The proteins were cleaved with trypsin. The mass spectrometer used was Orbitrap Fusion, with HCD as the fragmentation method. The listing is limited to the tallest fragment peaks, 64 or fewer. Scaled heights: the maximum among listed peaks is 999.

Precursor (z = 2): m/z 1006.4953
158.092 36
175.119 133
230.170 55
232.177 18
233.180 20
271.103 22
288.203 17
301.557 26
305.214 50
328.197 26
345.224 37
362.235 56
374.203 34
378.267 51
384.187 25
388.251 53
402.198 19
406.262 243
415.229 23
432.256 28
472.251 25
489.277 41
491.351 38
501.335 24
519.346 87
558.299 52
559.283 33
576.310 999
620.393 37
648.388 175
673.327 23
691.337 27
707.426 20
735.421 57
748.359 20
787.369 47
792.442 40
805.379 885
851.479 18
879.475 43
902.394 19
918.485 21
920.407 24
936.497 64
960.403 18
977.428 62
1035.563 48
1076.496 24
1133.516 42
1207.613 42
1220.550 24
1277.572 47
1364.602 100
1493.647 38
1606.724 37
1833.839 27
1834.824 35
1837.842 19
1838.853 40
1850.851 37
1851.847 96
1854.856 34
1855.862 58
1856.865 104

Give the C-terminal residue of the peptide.
Arginine (R).

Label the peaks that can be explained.
y1 +R = 175.119; y2 +L = 288.203; y3 +G = 345.224; y4 +S = 432.256; y5 +G = 489.277; y6 +S = 576.310; y7 +D = 691.337; y8 +G = 748.359; y9 +G = 805.379; y10 +D = 920.407; y11 +G = 977.428; y12 +V = 1076.496; y13 +G = 1133.516; y14 +S = 1220.550; y15 +G = 1277.572; y16 +S = 1364.602; y17 +E = 1493.647; y18 +L = 1606.724; b1 +[TMTpro]-T = 406.262; b2 +L = 519.346; b3 +E = 648.388; b4 +S = 735.421; b5 +G = 792.442; b6 +S = 879.475; b7 +G = 936.497; b8 +V = 1035.563; b10 +GD = 1207.613; y1-NH3 = 158.092; y3-NH3 = 328.197; y4-NH3 = 415.229; y5-NH3 = 472.251; y6-H2O = 558.299; y6-NH3 = 559.283; y7-H2O = 673.327; y9-H2O = 787.369; y10-H2O = 902.394; y11-NH3 = 960.403; b2-H2O = 501.335; b7-H2O = 918.485; a1 = 378.267; a2 = 491.351; a3 = 620.393; a4 = 707.426; a6 = 851.479; whole tag = 305.214

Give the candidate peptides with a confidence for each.
[TMTpro]-TLESGSGVGDGGDSGSGLR (99%)

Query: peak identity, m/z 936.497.
m/z 936.497 is labelled b7, which refers to the first 7 residues (TLESGSG), charge 1+.

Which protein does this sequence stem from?
55 kDa erythrocyte membrane protein (Mpp1, Q6F6B2), residues 2 to 20.

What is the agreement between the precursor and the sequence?
Taking 1006.4962 as the calculated m/z, the error equals -0.9 ppm.